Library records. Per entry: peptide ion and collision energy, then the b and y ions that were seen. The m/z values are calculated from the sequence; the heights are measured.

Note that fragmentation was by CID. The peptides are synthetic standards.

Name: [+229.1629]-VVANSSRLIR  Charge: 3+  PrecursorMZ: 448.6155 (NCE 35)
[175.1190, 47] (y1)
[201.1472, 2] (y3²⁺)
[279.1977, 3] (y4²⁺)
[288.2030, 11] (y2)
[322.7137, 8] (y5²⁺)
[329.2386, 14] (b1)
[366.2298, 8] (y6²⁺)
[401.2871, 24] (y3)
[423.2512, 9] (y7²⁺)
[428.3070, 77] (b2)
[458.7698, 6] (y8²⁺)
[472.2798, 33] (b7²⁺)
[499.3441, 30] (b3)
[508.3040, 26] (y9²⁺)
[528.8218, 58] (b8²⁺)
[585.3638, 100] (b9²⁺)
[613.3871, 20] (b4)
[644.4202, 5] (y5)
[700.4191, 6] (b5)
[787.4511, 3] (b6)
[1015.6007, 3] (y9)

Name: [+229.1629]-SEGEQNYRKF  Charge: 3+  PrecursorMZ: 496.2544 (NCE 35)
[166.0863, 16] (y1)
[225.6448, 3] (y3²⁺)
[294.1812, 5] (y2)
[307.1765, 8] (y4²⁺)
[317.2022, 9] (b1)
[364.1979, 11] (y5²⁺)
[428.2272, 49] (y6²⁺)
[446.2448, 48] (b2)
[450.2823, 21] (y3)
[503.2663, 32] (b3)
[521.2593, 19] (y8²⁺)
[585.7805, 1] (y9²⁺)
[597.2911, 24] (b8²⁺)
[613.3456, 24] (y4)
[632.3089, 88] (b4)
[661.3386, 100] (b9²⁺)
[727.3886, 36] (y5)
[760.3675, 13] (b5)
[855.4471, 5] (y6)
[874.4104, 5] (b6)

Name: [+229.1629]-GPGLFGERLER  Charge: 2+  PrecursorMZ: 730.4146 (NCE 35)
[287.1917, 7] (b1)
[417.2456, 14] (y3)
[441.2659, 5] (b3)
[522.2954, 8] (b8²⁺)
[538.7960, 61] (y9²⁺)
[554.3500, 10] (b4)
[573.3467, 19] (y4)
[578.8375, 8] (b9²⁺)
[587.3224, 19] (y10²⁺)
[643.3588, 100] (b10²⁺)
[701.4184, 49] (b5)
[702.3893, 17] (y5)
[758.4398, 5] (b6)
[759.4108, 5] (y6)
[887.4824, 34] (b7)
[906.4792, 5] (y7)
[1019.5632, 3] (y8)
[1043.5835, 5] (b8)
[1156.6676, 5] (b9)
[1173.6375, 3] (y10)
[1285.7102, 54] (b10)

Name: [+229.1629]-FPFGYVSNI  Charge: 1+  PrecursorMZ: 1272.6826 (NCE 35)
[377.2386, 11] (b1)
[474.2914, 3] (b2)
[621.3598, 18] (b3)
[652.3301, 2] (y6)
[678.3813, 24] (b4)
[841.4446, 94] (b5)
[896.4512, 94] (y8)
[940.5130, 100] (b6)
[1027.5450, 42] (b7)
[1141.5880, 72] (b8)

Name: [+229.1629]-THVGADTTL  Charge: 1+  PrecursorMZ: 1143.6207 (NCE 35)
[331.2179, 1] (b1)
[468.2768, 18] (b2)
[567.3452, 30] (b3)
[624.3667, 12] (b4)
[676.3512, 2] (y7)
[695.4038, 15] (b5)
[810.4307, 100] (b6)
[813.4101, 23] (y8)
[911.4784, 10] (b7)
[1012.5261, 14] (b8)

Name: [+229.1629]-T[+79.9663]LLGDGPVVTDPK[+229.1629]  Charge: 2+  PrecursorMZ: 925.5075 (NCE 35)
[376.2757, 19] (y1)
[411.1842, 6] (b1)
[444.2736, 1] (y6²⁺)
[473.3285, 100] (y2)
[524.2683, 18] (b2)
[588.3555, 4] (y3)
[637.3524, 8] (b3)
[663.8770, 1] (y11²⁺)
[689.4031, 6] (y4)
[694.3738, 3] (b4)
[720.4190, 2] (y12²⁺)
[788.4716, 5] (y5)
[809.4008, 51] (b5)
[866.4222, 5] (b6)
[887.5400, 2] (y6)
[963.4750, 2] (b7)
[984.5927, 4] (y7)
[1041.6141, 40] (y8)
[1062.5433, 3] (b8)
[1156.6411, 2] (y9)
[1161.6118, 5] (b9)
[1213.6626, 8] (y10)
[1262.6595, 2] (b10)
[1326.7467, 4] (y11)
[1377.6864, 41] (b11)
[1439.8307, 3] (y12)
[1474.7391, 2] (b12)

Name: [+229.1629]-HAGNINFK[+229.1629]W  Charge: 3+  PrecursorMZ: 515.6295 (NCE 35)
[205.0972, 12] (y1)
[248.1475, 8] (b3²⁺)
[305.1689, 48] (b4²⁺)
[355.2154, 8] (y3²⁺)
[361.7110, 72] (b5²⁺)
[367.2291, 8] (b1)
[412.2368, 12] (y4²⁺)
[418.7325, 80] (b6²⁺)
[438.2662, 8] (b2)
[468.7789, 12] (y5²⁺)
[492.2667, 100] (b7²⁺)
[495.2877, 40] (b3)
[562.3550, 60] (y2)
[609.3306, 20] (b4)
[670.8956, 32] (b8²⁺)
[709.4235, 36] (y3)
[722.4147, 12] (b5)
[823.4664, 32] (y4)
[836.4576, 4] (b6)

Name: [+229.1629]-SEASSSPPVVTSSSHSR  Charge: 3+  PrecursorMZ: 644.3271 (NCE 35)
[262.1510, 2] (y2)
[287.1406, 1] (y5²⁺)
[317.2022, 3] (b1)
[381.1805, 1] (y7²⁺)
[399.2099, 4] (y3)
[430.7147, 9] (y8²⁺)
[446.2448, 6] (b2)
[486.2419, 13] (y4)
[517.2819, 5] (b3)
[528.7753, 8] (y10²⁺)
[573.2739, 16] (y5)
[577.3016, 100] (y11²⁺)
[604.3140, 13] (b4)
[620.8177, 11] (y12²⁺)
[660.3060, 15] (y6)
[691.3460, 9] (b5)
[743.3682, 4] (y15²⁺)
[761.3536, 41] (y7)
[778.3781, 51] (b6)
[807.8895, 1] (y16²⁺)
[835.4152, 2] (b15²⁺)
[860.4221, 19] (y8)
[878.9312, 1] (b16²⁺)
[959.4905, 4] (y9)
[1056.5432, 16] (y10)
[1071.5520, 4] (b9)
[1153.5961, 2] (y11)
[1170.6204, 2] (b10)

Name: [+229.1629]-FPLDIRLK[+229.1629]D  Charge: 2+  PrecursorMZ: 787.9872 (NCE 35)
[377.2386, 20] (b1)
[437.2896, 6] (y5²⁺)
[491.3027, 2] (y2)
[542.8395, 3] (b7²⁺)
[587.3754, 5] (b3)
[599.8715, 11] (y8²⁺)
[604.3867, 6] (y3)
[702.4024, 100] (b4)
[721.4684, 32] (b8²⁺)
[760.4879, 9] (y4)
[815.4865, 2] (b5)
[873.5719, 94] (y5)
[971.5876, 3] (b6)
[988.5989, 2] (y6)
[1084.6716, 5] (b7)
[1101.6830, 1] (y7)
[1198.7357, 27] (y8)

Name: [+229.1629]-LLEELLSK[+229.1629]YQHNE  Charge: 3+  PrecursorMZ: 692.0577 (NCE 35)
[262.1034, 3] (y2)
[343.2543, 6] (b1)
[399.1623, 13] (y3)
[456.3383, 3] (b2)
[524.2747, 2] (y6²⁺)
[527.2208, 8] (y4)
[567.7907, 8] (y7²⁺)
[585.3809, 6] (b3)
[624.3327, 6] (y8²⁺)
[680.8748, 9] (y9²⁺)
[714.4235, 15] (b4)
[745.3961, 2] (y10²⁺)
[774.4761, 36] (b9²⁺)
[809.9174, 2] (y11²⁺)
[827.5076, 15] (b5)
[838.5054, 100] (b10²⁺)
[866.4594, 3] (y12²⁺)
[907.0349, 19] (b11²⁺)
[940.5917, 8] (b6)
[964.0563, 1] (b12²⁺)
[1027.6237, 2] (b7)
[1047.5421, 1] (y6)
[1134.5741, 3] (y7)

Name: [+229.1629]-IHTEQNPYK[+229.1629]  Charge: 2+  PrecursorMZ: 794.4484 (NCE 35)
[343.2543, 20] (b1)
[376.2757, 36] (y1)
[476.7561, 2] (b6²⁺)
[480.3132, 48] (b2)
[504.2716, 4] (y6²⁺)
[539.3391, 11] (y2)
[581.3608, 32] (b3)
[606.8141, 4] (b8²⁺)
[623.3249, 27] (y8²⁺)
[636.3918, 100] (y3)
[710.4034, 25] (b4)
[750.4348, 46] (y4)
[838.4620, 14] (b5)
[878.4933, 20] (y5)
[952.5049, 36] (b6)
[1007.5359, 12] (y6)
[1108.5836, 48] (y7)
[1212.6211, 18] (b8)
[1245.6425, 30] (y8)

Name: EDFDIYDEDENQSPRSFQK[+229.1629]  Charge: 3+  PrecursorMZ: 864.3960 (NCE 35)
[376.2757, 3] (y1)
[447.7716, 1] (y5²⁺)
[496.2979, 18] (y6²⁺)
[504.3343, 2] (y2)
[507.1722, 4] (b4)
[539.8140, 22] (y7²⁺)
[603.8433, 6] (y8²⁺)
[620.2562, 8] (b5)
[651.4027, 3] (y3)
[660.8647, 12] (y9²⁺)
[725.3860, 10] (y10²⁺)
[738.4348, 4] (y4)
[783.3196, 26] (b6)
[847.4208, 26] (y12²⁺)
[898.3465, 2] (b7)
[904.9343, 47] (y13²⁺)
[927.3766, 1] (b15²⁺)
[970.8927, 1] (b16²⁺)
[986.4659, 100] (y14²⁺)
[991.5886, 2] (y6)
[1027.3890, 2] (b8)
[1043.0079, 4] (y15²⁺)
[1044.4269, 4] (b17²⁺)
[1108.4562, 1] (b18²⁺)
[1142.4160, 2] (b9)
[1174.0557, 2] (y17²⁺)
[1271.4586, 1] (b10)

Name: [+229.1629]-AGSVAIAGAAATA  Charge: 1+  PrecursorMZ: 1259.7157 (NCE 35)
[358.2288, 1] (b2)
[445.2608, 11] (b3)
[544.3292, 22] (b4)
[615.3663, 54] (b5)
[728.4504, 64] (b6)
[799.4875, 57] (b7)
[856.5090, 47] (b8)
[927.5461, 85] (b9)
[998.5832, 100] (b10)
[1069.6204, 91] (b11)
[1170.6680, 62] (b12)

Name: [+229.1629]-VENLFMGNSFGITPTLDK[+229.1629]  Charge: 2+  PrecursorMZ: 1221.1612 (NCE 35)
[376.2757, 53] (y1)
[458.2812, 12] (b2)
[491.3027, 8] (y2)
[572.3242, 34] (b3)
[604.3867, 15] (y3)
[685.4082, 42] (b4)
[705.4344, 2] (y4)
[802.4872, 100] (y5)
[805.4265, 10] (y13²⁺)
[832.4766, 56] (b5)
[903.5349, 83] (y6)
[935.5027, 8] (y15²⁺)
[963.5171, 51] (b6)
[992.5242, 5] (y16²⁺)
[1016.6190, 10] (y7)
[1020.5386, 25] (b7)
[1073.6404, 61] (y8)
[1134.5815, 34] (b8)
[1307.7408, 36] (y10)
[1368.6819, 17] (b10)
[1421.7838, 12] (y11)
[1425.7034, 17] (b11)
[1478.8052, 37] (y12)
[1538.7875, 61] (b12)
[1609.8457, 27] (y13)
[1639.8352, 42] (b13)
[1756.9142, 27] (y14)
[1837.9355, 5] (b15)
[1869.9982, 3] (y15)
[1951.0197, 10] (b16)
[1984.0411, 3] (y16)